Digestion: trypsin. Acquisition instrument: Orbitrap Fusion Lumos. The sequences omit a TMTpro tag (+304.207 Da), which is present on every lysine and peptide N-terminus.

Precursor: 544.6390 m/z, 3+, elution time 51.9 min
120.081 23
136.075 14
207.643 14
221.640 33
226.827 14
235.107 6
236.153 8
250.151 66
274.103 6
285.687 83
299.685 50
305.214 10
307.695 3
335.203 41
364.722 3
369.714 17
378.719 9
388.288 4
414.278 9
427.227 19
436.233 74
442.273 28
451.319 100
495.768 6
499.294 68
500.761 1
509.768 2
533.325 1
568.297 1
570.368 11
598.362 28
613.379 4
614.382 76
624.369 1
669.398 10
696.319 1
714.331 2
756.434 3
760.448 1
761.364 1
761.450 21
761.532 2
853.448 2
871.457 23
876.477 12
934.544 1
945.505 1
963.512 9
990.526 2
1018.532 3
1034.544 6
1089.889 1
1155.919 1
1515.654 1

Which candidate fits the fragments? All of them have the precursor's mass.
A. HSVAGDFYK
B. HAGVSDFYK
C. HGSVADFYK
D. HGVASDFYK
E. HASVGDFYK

D, namely HGVASDFYK. Matching b and y ions: 13 for A, 16 for B, 15 for C, 21 for D and 13 for E.

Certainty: confident
Matched peaks:
451.319,y1
614.382,y2
307.695,y2^2
761.450,y3
876.477,y4
963.512,y5
1034.544,y6
442.273,b1
221.640,b1^2
499.294,b2
250.151,b2^2
598.362,b3
299.685,b3^2
669.398,b4
335.203,b4^2
756.434,b5
378.719,b5^2
871.457,b6
436.233,b6^2
1018.532,b7
509.768,b7^2
945.505,y5-18
369.714,b5-18^2
853.448,b6-18
427.227,b6-18^2
500.761,b7-18^2
414.278,a1
570.368,a3
990.526,a7
274.103,ASD internal
120.081,immonium F
136.075,immonium Y
305.214,whole tag